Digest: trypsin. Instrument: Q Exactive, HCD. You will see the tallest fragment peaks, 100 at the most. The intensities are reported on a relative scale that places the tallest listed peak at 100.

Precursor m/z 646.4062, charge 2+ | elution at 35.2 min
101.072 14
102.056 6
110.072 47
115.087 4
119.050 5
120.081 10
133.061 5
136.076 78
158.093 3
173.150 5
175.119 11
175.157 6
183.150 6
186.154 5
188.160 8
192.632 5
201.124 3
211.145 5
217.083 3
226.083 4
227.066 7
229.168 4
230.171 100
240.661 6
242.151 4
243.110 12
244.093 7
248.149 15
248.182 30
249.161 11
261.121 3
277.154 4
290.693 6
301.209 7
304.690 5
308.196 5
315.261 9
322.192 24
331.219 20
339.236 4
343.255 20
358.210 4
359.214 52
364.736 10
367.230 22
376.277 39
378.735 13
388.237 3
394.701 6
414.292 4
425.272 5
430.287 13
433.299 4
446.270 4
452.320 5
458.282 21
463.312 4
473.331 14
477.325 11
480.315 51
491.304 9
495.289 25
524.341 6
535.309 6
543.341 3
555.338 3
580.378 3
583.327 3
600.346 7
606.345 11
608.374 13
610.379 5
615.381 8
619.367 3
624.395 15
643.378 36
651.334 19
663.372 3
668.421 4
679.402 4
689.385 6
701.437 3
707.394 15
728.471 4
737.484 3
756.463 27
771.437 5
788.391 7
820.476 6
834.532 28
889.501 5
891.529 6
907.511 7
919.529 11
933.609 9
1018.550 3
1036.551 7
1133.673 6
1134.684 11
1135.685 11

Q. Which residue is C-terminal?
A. Lysine, i.e. K.

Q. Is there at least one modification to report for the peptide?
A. Yes, record a TMT 6/10/11-plex tag on the N-terminus and a TMT 6/10/11-plex tag on K7.

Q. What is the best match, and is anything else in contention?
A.
1. [+229.1629]-EVPIFTK[+229.1629]	0.99

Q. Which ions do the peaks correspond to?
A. imm E (102.056), imm F (120.081), intact tag (230.171), a1 (331.219), b1 (359.214), y1 (376.277), a2 (430.287), b2 (458.282), y2 (477.325), b3 (555.338), y3 (624.395), b4 (668.421), y4 (737.484), y5 (834.532), y6 (933.609)

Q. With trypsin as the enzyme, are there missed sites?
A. Zero.

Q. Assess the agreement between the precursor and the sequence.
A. A theoretical m/z of 646.4049 puts the error at +2.0 ppm.

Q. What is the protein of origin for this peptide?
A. Vacuolar protein sorting-associated protein 18 homolog (VPS18, Q9P253), residues 40 to 46.

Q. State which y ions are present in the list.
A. y1, y2, y3, y4, y5 and y6.